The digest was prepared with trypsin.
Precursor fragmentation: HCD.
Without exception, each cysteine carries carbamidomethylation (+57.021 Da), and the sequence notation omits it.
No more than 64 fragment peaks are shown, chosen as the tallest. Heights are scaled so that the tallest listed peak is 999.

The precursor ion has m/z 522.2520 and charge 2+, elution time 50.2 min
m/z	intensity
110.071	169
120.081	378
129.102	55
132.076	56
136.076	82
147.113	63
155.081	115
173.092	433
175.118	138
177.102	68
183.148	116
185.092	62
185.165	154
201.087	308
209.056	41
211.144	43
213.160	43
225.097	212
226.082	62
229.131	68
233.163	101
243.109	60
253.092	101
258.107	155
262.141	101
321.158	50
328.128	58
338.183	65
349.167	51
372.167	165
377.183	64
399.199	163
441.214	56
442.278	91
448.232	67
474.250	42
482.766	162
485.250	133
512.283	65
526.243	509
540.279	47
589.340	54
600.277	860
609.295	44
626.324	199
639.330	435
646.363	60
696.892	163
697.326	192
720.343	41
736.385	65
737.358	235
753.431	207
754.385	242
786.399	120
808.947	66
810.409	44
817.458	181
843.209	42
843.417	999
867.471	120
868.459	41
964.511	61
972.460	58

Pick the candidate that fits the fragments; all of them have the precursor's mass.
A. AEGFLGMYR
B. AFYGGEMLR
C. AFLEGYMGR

A.

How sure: 99%
Peak identities:
ion	m/z
y7	843.417
y4	526.243
y5	639.330
a2	173.092
Imm-F	120.081
b2	201.087
b3	258.107
y1	175.118
y6	786.399
Imm-Y	136.076
y2	338.183
y8	972.460
y2-17	321.158